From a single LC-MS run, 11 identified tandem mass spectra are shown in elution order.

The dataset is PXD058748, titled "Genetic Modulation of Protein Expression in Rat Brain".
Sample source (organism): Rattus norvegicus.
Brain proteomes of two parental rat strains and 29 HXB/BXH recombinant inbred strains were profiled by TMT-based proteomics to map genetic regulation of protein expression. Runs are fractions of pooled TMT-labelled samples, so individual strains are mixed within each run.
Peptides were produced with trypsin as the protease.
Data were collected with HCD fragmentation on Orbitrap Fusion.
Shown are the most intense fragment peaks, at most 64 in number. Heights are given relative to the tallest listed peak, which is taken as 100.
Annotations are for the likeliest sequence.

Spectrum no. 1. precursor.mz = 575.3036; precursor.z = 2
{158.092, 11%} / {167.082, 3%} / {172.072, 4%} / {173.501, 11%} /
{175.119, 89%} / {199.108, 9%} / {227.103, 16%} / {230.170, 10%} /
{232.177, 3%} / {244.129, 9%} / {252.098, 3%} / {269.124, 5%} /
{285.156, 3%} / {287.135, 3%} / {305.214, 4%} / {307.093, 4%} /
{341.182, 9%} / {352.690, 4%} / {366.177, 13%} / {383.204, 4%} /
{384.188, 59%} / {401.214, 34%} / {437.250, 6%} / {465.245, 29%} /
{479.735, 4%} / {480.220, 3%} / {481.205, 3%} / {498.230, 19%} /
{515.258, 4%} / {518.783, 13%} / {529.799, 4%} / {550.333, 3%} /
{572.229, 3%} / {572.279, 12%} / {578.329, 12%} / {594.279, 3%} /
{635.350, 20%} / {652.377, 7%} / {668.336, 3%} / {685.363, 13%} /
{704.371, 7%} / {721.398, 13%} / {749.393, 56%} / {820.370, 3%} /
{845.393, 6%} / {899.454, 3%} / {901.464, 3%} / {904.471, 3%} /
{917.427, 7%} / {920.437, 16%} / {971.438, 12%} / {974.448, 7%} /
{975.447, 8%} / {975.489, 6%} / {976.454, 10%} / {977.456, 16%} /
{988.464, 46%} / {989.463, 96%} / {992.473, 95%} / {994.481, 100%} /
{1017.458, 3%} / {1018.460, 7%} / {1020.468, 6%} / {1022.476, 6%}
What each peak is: y1-17 (158.09); y1 (175.12); int GNP (269.12); int LGN (285.16); y2-17 (287.14); cleaved tag (305.21); y3-18 (383.20); y3-17 (384.19); y3 (401.21); a1 (437.25); b1 (465.25); y4-17 (498.23); y4 (515.26); a2 (550.33); y5 (572.28); b2 (578.33); b3 (635.35); y6-17 (668.34); y6 (685.36); a4 (721.40); b4 (749.39); b6 (975.49)
Peptide: (+304.21)-C(+57.02)LGNPER
Probability: 0.98
Modified residues: a TMTpro tag on the N-terminus and carbamidomethylation on C1 | Molecular formula: C41[13C]7H81N13[15N]2O15S | Precursor neutral mass: 1148.593 Da

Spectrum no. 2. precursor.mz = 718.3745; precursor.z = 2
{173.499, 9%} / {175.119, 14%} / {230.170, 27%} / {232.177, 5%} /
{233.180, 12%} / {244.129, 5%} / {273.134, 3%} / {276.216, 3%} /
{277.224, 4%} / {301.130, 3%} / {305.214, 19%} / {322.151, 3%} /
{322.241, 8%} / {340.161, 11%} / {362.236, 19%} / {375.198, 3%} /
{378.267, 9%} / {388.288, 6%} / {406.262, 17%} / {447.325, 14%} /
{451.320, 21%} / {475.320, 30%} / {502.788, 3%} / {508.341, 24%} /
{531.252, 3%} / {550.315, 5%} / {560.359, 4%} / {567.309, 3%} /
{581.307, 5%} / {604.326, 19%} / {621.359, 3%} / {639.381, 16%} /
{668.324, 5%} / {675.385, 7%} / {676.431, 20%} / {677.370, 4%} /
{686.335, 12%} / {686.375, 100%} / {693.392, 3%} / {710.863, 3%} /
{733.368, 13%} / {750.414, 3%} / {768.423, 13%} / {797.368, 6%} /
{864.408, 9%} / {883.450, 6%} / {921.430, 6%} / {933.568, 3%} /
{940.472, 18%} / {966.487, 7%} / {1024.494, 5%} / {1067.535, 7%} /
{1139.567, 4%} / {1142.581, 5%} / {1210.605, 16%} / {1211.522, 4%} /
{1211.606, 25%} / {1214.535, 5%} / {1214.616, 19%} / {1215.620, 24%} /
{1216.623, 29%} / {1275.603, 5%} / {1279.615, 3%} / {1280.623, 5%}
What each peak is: cleaved tag (305.21); a1 (378.27); b1 (406.26); y1 (451.32); y2 (508.34); b3-64 (604.33); y3 (639.38); b3 (668.32); precursor-64^2+ (686.38); b4-64 (733.37); y4-18 (750.41); y4 (768.42); b4 (797.37); b5-64 (864.41); y5 (883.45); b6-64 (921.43); y6-64 (966.49)
Peptide: (+304.21)-TM(+15.99)DEMGK(+304.21)
Probability: 0.99
Modified residues: a TMTpro tag on the N-terminus, oxidation on M2 and a TMTpro tag on K7 | Molecular formula: C47[13C]14H104N10[15N]4O20S2 | Precursor neutral mass: 1434.734 Da

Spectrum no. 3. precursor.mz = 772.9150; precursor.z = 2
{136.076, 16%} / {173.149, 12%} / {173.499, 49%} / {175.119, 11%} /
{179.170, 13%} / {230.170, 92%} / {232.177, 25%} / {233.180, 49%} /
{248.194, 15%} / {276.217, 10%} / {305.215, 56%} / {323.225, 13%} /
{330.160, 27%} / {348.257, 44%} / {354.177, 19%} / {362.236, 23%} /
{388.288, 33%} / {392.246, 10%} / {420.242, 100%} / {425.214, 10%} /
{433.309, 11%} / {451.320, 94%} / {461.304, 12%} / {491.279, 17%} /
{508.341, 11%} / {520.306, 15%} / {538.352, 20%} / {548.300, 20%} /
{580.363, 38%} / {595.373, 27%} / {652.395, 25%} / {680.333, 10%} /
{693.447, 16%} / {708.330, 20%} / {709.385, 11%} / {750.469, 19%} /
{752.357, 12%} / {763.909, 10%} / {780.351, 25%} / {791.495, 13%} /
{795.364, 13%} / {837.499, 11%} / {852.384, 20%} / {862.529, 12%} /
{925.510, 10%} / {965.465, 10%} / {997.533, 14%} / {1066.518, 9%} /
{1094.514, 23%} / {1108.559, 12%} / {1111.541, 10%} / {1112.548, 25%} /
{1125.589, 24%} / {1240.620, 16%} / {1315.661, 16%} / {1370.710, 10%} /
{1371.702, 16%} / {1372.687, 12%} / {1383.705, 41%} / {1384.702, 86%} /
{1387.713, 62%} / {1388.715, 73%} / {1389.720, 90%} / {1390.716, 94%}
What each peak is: cleaved tag (305.22); a1 (392.25); b1 (420.24); y1-18 (433.31); y1 (451.32); a2 (520.31); b2 (548.30); y2 (580.36); a3 (680.33); y3 (693.45); b3 (708.33); y4 (750.47); precursor-18^2+ (763.91); b4 (795.36); y5 (837.50); b5 (852.38); b6 (965.47); y6 (997.53); a7 (1066.52); b7 (1094.51); y7-17 (1108.56); y7 (1125.59)
Peptide: (+304.21)-DQC(+57.02)SGLEK(+304.21)
Probability: 0.99
Modified residues: a TMTpro tag on the N-terminus, carbamidomethylation on C3 and a TMTpro tag on K8 | Molecular formula: C52[13C]14H111N13[15N]4O22S | Precursor neutral mass: 1543.815 Da

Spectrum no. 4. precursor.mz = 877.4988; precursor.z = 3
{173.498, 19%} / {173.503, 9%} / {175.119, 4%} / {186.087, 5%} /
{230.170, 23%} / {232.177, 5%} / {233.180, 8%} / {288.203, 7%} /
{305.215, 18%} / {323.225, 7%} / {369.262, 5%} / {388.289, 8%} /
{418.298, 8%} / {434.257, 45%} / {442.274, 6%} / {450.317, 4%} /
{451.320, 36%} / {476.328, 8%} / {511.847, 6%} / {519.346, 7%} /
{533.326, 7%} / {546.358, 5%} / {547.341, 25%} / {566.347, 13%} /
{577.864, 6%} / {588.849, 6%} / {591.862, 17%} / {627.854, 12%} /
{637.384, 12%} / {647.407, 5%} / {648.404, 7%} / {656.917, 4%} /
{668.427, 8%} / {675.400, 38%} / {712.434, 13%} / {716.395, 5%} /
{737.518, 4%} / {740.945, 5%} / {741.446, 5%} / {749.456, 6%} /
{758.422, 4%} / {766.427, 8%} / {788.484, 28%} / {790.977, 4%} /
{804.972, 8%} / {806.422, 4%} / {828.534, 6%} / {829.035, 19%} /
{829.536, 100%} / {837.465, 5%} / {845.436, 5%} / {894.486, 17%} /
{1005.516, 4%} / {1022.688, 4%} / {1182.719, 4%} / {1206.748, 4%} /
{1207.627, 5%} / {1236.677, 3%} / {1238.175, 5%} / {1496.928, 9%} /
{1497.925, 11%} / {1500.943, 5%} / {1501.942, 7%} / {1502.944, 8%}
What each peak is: cleaved tag (305.22); b1^2+ (369.26); y1 (451.32); b3^2+ (476.33); b4^2+ (511.85); y2 (566.35); b5^2+ (591.86); y3 (637.38); b6^2+ (648.40); b7^2+ (712.43); b1 (737.52); b8^2+ (740.95); b8^2+ M+1 (741.45); y4 (766.43); b9^2+ (804.97); y5 (837.47); y6 (894.49); y7-17 (1005.52); b4 (1022.69); b5 (1182.72); y9 (1207.63)
Peptide: (+304.21)-K(+304.21)LTAC(+57.02)LQGQQGAEADK(+304.21)
Probability: 0.99
Modified residues: a TMTpro tag on the N-terminus, a TMTpro tag on K1, carbamidomethylation on C5 and a TMTpro tag on K16 | Molecular formula: C94[13C]21H195N25[15N]6O35S | Precursor neutral mass: 2629.475 Da

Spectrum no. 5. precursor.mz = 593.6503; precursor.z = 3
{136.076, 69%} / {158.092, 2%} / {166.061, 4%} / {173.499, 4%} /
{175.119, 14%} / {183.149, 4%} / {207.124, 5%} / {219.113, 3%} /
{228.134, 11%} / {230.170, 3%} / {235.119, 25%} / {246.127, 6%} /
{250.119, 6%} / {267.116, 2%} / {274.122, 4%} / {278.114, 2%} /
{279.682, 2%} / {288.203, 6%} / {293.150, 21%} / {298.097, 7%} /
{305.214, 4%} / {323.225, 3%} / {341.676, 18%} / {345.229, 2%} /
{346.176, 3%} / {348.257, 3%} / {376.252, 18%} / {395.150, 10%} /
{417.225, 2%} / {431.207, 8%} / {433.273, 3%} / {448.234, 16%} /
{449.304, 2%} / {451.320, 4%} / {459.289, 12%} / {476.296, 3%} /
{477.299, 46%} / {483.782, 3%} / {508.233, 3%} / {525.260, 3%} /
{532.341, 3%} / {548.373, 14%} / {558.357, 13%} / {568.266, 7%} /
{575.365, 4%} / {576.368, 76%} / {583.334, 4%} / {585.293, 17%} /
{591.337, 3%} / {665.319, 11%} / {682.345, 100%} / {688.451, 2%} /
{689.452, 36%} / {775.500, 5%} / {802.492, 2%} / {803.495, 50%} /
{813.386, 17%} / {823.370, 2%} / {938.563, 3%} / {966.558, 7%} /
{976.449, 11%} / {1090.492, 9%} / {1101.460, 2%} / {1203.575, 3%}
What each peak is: immonium Y (136.08); y1-17 (158.09); y1 (175.12); int PH-28 (207.12); int LN (228.13); int PH (235.12); int C(+57.02)I-28 (246.13); int NY-28 (250.12); int C(+57.02)I (274.12); int NY (278.11); y2 (288.20); y4^2+ (293.15); int HC(+57.02) (298.10); cleaved tag (305.21); y5^2+ (341.68); a1 (348.26); b1 (376.25); int PHC(+57.02) (395.15); y3-17 (431.21); y3 (448.23); a2 (449.30); b2-18 (459.29); b2 (477.30); int PHC(+57.02)I (508.23); a3 (548.37); b3-18 (558.36); y4-17 (568.27); b3 (576.37); y4 (585.29); y5-17 (665.32); y5 (682.35); b4 (689.45); a5 (775.50); b5 (803.50); y6 (813.39); a6 (938.56); b6 (966.56); y7 (976.45); y8 (1090.49); y9 (1203.58)
Peptide: (+304.21)-ATVLNYMPHC(+57.02)IR
Probability: 0.99
Modified residues: a TMTpro tag on the N-terminus and carbamidomethylation on C10 | Molecular formula: C72[13C]7H128N20[15N]2O20S2 | Precursor neutral mass: 1777.929 Da

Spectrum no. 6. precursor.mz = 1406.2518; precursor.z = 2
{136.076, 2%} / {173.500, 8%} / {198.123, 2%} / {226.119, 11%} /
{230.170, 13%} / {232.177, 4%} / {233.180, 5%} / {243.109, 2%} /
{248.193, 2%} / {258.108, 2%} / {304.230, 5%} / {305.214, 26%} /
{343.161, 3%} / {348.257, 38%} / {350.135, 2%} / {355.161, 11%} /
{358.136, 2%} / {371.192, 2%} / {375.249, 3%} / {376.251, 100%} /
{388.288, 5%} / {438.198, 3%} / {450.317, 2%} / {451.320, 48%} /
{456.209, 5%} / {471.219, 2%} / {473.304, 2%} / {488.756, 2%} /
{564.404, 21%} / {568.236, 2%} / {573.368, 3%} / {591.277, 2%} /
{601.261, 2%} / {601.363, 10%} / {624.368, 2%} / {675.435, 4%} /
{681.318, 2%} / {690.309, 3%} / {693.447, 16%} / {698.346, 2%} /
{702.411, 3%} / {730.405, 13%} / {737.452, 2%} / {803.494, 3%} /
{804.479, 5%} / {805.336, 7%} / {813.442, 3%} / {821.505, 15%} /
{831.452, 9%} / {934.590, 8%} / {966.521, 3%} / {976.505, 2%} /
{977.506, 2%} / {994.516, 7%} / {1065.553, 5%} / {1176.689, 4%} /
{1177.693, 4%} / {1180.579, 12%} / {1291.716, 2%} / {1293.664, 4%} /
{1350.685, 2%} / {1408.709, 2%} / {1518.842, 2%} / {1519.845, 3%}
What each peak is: immonium Y (136.08); int PQ-28 (198.12); int PQ (226.12); int NQ (243.11); int QE (258.11); cleaved tag (305.21); int LDN (343.16); a1 (348.26); int YAD (350.14); int PQE (355.16); int DNQ (358.14); int IQE (371.19); b1 (376.25); y1 (451.32); int PQET (456.21); int LDNQ (471.22); b2 (473.30); y2 (564.40); a3 (573.37); b3 (601.36); y3-18 (675.44); int PQETYA (690.31); y3 (693.45); a4 (702.41); b4 (730.41); y4-18 (803.49); y4-17 (804.48); b5-18 (813.44); y4 (821.51); b5 (831.45); y5 (934.59); a6 (966.52); b6-18 (976.51); b6-18 M+1 (977.51); b6 (994.52); b7 (1065.55); y7 (1176.69); y7 M+1 (1177.69); b8 (1180.58); y8 (1291.72); b9 (1293.66); b10 (1350.69); y11 (1518.84)
Peptide: (+304.21)-APQETYADIGGLDNQIQEIK(+304.21)
Probability: 0.99
Modified residues: a TMTpro tag on the N-terminus and a TMTpro tag on K20 | Molecular formula: C111[13C]14H201N27[15N]4O41 | Precursor neutral mass: 2810.489 Da

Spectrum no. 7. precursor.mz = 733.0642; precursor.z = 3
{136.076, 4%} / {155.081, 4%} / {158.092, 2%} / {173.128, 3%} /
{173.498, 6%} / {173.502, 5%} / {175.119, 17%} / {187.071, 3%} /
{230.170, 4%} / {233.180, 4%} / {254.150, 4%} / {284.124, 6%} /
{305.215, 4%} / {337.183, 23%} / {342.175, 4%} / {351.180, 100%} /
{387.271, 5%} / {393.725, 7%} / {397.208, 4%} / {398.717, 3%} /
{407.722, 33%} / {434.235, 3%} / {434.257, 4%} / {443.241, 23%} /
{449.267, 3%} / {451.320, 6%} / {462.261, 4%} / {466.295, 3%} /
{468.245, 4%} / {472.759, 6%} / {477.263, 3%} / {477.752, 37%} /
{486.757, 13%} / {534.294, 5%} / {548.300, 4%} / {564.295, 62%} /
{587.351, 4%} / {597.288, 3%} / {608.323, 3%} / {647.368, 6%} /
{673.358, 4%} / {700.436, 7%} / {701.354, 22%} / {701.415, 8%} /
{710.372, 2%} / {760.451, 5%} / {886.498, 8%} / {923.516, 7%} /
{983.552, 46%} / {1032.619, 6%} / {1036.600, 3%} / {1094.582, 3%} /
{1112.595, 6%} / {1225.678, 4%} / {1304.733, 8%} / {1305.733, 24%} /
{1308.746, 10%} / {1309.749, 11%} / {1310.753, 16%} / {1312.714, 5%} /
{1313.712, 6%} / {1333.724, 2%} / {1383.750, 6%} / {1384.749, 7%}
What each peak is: int PG (155.08); y1-17 (158.09); y1 (175.12); int GE (187.07); int EPG (284.12); cleaved tag (305.22); b4-18^2+ (342.18); b4^2+ (351.18); y3 (387.27); int LEPG (397.21); b5-18^2+ (398.72); b5^2+ (407.72); b6-18^2+ (434.24); b6^2+ (443.24); b2 (449.27); int PGELA (468.25); b7-18^2+ (477.75); b7^2+ (486.76); b8-18^2+ (534.29); b3 (564.30); y5 (587.35); int PGELAE (597.29); a4 (673.36); y6 (700.44); b4 (701.35); y8 (886.50); y9 (983.55); y10-18 (1094.58); y10 (1112.60); y11 (1225.68); y12 (1312.71); y12 M+1 (1313.71); y13 (1383.75); y13 M+1 (1384.75)
Peptide: (+304.21)-GSDHLASLEPGELAELVR
Probability: 0.99
Modified residues: a TMTpro tag on the N-terminus | Molecular formula: C89[13C]7H158N24[15N]2O32 | Precursor neutral mass: 2196.171 Da

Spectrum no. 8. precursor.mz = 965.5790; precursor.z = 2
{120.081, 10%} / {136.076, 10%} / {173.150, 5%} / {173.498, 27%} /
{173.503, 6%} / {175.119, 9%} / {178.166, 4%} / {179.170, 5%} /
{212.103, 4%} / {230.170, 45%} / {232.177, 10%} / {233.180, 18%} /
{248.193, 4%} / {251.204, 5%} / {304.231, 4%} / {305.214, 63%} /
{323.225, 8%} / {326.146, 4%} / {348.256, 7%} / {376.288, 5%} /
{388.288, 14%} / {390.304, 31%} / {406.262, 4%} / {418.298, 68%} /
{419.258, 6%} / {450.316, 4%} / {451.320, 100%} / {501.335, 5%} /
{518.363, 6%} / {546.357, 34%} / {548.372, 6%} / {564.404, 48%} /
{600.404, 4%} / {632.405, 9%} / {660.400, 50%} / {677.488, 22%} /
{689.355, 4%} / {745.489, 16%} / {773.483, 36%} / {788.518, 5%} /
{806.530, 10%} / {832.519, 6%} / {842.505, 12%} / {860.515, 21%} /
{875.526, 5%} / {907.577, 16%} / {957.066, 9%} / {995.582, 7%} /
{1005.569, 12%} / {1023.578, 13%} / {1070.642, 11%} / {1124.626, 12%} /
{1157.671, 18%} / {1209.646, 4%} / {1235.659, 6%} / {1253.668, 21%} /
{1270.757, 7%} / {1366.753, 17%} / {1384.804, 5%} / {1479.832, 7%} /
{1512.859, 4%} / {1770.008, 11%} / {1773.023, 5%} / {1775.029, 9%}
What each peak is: immonium Y (136.08); cleaved tag (305.21); a1 (390.30); b1 (418.30); y1 (451.32); a2 (518.36); b2 (546.36); y2 (564.40); a3 (632.41); b3 (660.40); y3 (677.49); a4 (745.49); b4 (773.48); y4-18 (788.52); y4 (806.53); a5 (832.52); b5-18 (842.51); b5 (860.52); y5 (907.58); precursor-17^2+ (957.07); a6 (995.58); b6-18 (1005.57); b6 (1023.58); y6 (1070.64); b7 (1124.63); y7 (1157.67); b8-18 (1235.66); b8 (1253.67); y8 (1270.76); b9 (1366.75); y9 (1384.80); b10 (1479.83); y10 (1512.86)
Peptide: (+304.21)-LQNLSYTEILK(+304.21)
Probability: 0.99
Modified residues: a TMTpro tag on the N-terminus and a TMTpro tag on K11 | Molecular formula: C76[13C]14H150N16[15N]4O25 | Precursor neutral mass: 1929.143 Da

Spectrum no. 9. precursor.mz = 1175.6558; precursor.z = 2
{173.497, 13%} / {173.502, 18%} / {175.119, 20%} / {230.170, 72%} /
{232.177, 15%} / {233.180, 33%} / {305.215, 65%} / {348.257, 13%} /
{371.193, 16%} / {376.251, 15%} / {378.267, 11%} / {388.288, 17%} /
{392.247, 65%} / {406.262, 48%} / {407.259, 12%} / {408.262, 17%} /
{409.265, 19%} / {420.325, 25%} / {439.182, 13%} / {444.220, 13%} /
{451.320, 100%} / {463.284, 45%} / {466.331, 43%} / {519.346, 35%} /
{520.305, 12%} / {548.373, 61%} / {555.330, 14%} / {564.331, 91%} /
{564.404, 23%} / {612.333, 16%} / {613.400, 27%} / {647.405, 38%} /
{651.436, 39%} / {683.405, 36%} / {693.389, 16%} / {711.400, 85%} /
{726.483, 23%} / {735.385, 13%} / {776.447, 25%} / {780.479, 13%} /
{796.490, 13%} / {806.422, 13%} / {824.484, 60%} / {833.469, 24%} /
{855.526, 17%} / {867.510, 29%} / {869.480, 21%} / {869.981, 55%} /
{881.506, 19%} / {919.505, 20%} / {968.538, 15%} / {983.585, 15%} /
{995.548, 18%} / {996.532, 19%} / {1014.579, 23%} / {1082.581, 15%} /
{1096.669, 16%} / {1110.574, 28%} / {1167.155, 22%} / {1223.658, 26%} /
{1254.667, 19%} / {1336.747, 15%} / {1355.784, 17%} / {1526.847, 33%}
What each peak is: cleaved tag (305.22); int LQE (371.19); a1 (378.27); b1 (406.26); y1 (451.32); b2 (519.35); y7-18^2+ (555.33); y7^2+ (564.33); y2 (564.40); b3 (647.41); y3 (651.44); b4 (776.45); y4 (780.48); b5 (833.47); y5 (867.51); a6 (968.54); b6 (996.53); y6 (1014.58); a7 (1082.58); b7 (1110.57); precursor-17^2+ (1167.16); b8 (1223.66); b9 (1336.75)
Peptide: (+304.21)-TLQEGYNLLFSESLK(+304.21)
Probability: 0.99
Modified residues: a TMTpro tag on the N-terminus and a TMTpro tag on K15 | Molecular formula: C95[13C]14H174N20[15N]4O32 | Precursor neutral mass: 2349.297 Da

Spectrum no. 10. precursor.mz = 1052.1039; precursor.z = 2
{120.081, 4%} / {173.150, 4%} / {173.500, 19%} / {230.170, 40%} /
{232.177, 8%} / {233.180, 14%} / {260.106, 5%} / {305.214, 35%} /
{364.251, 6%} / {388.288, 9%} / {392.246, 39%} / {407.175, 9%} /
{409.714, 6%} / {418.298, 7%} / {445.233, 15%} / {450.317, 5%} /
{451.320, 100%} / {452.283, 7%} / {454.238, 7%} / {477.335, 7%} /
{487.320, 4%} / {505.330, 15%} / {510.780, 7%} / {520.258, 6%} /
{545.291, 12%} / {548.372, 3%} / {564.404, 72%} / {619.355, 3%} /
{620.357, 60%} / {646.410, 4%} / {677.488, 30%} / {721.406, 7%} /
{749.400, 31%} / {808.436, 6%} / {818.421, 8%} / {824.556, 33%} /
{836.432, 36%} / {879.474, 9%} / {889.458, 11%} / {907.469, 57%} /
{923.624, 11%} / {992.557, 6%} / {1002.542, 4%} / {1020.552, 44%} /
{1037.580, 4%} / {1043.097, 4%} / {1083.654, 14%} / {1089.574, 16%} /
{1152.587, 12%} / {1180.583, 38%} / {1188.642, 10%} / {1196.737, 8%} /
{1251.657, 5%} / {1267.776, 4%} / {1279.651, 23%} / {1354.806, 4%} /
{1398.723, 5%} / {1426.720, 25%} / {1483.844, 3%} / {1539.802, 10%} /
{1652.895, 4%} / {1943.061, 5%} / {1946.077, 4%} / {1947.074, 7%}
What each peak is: immonium F (120.08); int C(+57.02)V (260.11); cleaved tag (305.21); a1 (364.25); b1 (392.25); int C(+57.02)VF (407.18); y1 (451.32); a2 (477.34); b2-18 (487.32); b2 (505.33); int LC(+57.02)VF (520.26); y2 (564.40); b3 (620.36); y3 (677.49); a4 (721.41); b4 (749.40); a5 (808.44); b5-18 (818.42); y4 (824.56); b5 (836.43); a6 (879.47); b6-18 (889.46); b6 (907.47); y5 (923.62); a7 (992.56); b7-18 (1002.54); b7 (1020.55); precursor-18^2+ (1043.10); y6 (1083.65); a8 (1152.59); b8 (1180.58); y7 (1196.74); a9 (1251.66); y8 (1267.78); b9 (1279.65); y9 (1354.81); a10 (1398.72); b10 (1426.72); y10 (1483.84); b11 (1539.80); b12 (1652.90)
Peptide: (+304.21)-SLDESALC(+57.02)VFILK(+304.21)
Probability: 0.99
Modified residues: a TMTpro tag on the N-terminus, carbamidomethylation on C8 and a TMTpro tag on K13 | Molecular formula: C83[13C]14H161N17[15N]4O27S | Precursor neutral mass: 2102.193 Da

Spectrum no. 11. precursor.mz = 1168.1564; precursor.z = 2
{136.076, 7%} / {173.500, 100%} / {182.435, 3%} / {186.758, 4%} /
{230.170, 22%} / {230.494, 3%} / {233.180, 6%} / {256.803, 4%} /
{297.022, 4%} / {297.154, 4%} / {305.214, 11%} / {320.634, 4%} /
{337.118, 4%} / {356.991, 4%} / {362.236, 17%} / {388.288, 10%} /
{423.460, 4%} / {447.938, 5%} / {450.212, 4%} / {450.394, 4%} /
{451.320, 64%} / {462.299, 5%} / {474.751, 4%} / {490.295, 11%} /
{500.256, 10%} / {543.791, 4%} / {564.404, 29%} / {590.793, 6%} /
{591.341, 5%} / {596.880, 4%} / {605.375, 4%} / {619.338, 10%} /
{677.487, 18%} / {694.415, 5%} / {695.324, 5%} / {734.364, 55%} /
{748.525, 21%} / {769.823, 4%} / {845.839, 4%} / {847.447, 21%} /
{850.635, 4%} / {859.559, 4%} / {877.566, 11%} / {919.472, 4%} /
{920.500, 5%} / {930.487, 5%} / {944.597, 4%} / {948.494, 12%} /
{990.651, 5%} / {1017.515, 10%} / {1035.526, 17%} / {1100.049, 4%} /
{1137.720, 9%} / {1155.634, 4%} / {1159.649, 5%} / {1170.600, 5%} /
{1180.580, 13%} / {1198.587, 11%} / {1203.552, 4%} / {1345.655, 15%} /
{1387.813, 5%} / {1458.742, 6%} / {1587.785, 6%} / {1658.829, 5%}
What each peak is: immonium Y (136.08); cleaved tag (305.21); b1 (362.24); y1 (451.32); a2 (462.30); b2 (490.30); y2 (564.40); a3 (591.34); b3 (619.34); y3 (677.49); y9^2+ (694.42); b4 (734.36); y4 (748.53); b5 (847.45); y5-18 (859.56); y5 (877.57); a6 (920.50); b6-18 (930.49); b6 (948.49); y6 (990.65); b7-18 (1017.52); b7 (1035.53); y7 (1137.72); precursor-17^2+ (1159.65); a8 (1170.60); b8-18 (1180.58); b8 (1198.59); b9 (1345.66); y9 (1387.81); b10 (1458.74); b11 (1587.79); b12 (1658.83)
Peptide: (+304.21)-GQEDLTSYFLEALLK(+304.21)
Probability: 0.99
Modified residues: a TMTpro tag on the N-terminus and a TMTpro tag on K15 | Molecular formula: C95[13C]14H173N19[15N]4O32 | Precursor neutral mass: 2334.298 Da